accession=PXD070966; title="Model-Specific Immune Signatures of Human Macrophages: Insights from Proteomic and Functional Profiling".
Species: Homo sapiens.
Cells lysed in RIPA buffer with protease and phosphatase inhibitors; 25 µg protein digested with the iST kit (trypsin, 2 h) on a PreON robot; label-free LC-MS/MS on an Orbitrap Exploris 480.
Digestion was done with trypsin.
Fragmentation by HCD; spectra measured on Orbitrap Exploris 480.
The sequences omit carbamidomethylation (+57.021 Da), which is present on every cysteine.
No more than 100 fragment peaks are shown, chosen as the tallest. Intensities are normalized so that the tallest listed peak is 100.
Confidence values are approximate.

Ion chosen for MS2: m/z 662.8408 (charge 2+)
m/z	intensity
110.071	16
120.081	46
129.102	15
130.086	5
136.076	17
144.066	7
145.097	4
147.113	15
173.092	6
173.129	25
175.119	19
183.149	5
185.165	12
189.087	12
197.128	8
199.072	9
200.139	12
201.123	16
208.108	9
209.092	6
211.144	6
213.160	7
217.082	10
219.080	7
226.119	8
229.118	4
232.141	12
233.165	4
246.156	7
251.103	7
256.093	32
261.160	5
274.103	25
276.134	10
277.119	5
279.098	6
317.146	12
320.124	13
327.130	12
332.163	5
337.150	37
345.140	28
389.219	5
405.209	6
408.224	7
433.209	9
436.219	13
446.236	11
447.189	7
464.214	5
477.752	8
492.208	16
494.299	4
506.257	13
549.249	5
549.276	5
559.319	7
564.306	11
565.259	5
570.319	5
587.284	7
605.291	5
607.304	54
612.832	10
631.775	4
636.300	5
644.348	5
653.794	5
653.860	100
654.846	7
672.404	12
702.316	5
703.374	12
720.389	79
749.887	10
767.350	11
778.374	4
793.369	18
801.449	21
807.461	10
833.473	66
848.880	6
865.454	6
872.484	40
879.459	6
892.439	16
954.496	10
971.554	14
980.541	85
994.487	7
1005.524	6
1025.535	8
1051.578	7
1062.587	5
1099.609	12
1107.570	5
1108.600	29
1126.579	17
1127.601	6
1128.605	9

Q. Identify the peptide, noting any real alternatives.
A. DTGAFLLTTTER
Reliability: very high, 99%
Next best: nothing close

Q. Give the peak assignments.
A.
120.081  imm. F
175.119  y1
189.087  a2
199.072  b2-H2O
217.082  b2
233.165  internal FL-CO
256.093  b3-H2O
261.160  internal FL
274.103  b3
276.134  internal GAF
317.146  a4
327.130  b4-H2O
345.140  b4
389.219  internal GAFL
405.209  y3
464.214  a5
492.208  b5
506.257  y4
587.284  b6-H2O
605.291  b6
607.304  y5
720.389  y6
833.473  y7
980.541  y8
1051.578  y9
1108.600  y10

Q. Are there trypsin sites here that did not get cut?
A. No.

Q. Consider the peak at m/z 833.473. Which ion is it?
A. m/z 833.473 is identified as y7, representing the last 7 residues (LLTTTER), charge 1+.

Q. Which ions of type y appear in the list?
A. y1, y3, y4, y5, y6, y7, y8, y9 and y10.

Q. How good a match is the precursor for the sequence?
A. The error is 0.0 ppm, given a calculated m/z of 662.8408.